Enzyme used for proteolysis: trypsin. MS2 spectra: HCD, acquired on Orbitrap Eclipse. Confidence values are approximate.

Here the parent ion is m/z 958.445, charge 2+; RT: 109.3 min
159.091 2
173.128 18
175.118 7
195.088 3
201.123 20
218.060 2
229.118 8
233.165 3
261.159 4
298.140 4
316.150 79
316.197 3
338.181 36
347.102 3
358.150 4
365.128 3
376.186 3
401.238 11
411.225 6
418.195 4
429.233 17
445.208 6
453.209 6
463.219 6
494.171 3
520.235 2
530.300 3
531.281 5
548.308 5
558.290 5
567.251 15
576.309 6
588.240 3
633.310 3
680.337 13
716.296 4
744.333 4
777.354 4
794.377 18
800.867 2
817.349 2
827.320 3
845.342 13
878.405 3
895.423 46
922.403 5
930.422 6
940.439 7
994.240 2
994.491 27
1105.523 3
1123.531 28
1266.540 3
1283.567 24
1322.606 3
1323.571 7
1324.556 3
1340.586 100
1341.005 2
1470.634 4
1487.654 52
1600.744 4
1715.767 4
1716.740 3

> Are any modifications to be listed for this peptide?
Yes, namely carbamidomethylation on C7.

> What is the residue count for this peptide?
The peptide has 16 residues.

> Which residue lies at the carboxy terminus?
R (arginine).

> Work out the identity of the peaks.
175.12: y1
338.18: y2
453.21: y3
567.25: y4
680.34: y5
794.38: y6
895.42: y7
994.49: y8
1123.53: y9
1283.57: y10
1340.59: y11
1487.65: y12
744.33: y12²⁺
1600.74: y13
800.87: y13²⁺
1715.77: y14
201.12: b2
316.15: b3
429.23: b4
922.40: b8
777.35: y6-NH3
878.41: y7-NH3
1105.52: y9-H2O
1266.54: y10-NH3
1323.57: y11-NH3
1470.63: y12-NH3
298.14: b3-H2O
411.23: b4-H2O
558.29: b5-H2O
173.13: a2
401.24: a4
218.06: int. GC[+57.0215]
229.12: int. LD
233.17: int. LF-CO
261.16: int. LF
347.10: int. GC[+57.0215]E
365.13: int. FGC[+57.0215]
376.19: int. DLF
494.17: int. FGC[+57.0215]E

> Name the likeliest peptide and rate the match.
* SLDLFGC[+57.0215]EVTNLNDYR, probability 0.99

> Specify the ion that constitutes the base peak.
The peak at m/z 1340.586 is assigned to y11, which represents the last 11 residues (GCEVTNLNDYR), charge 1+.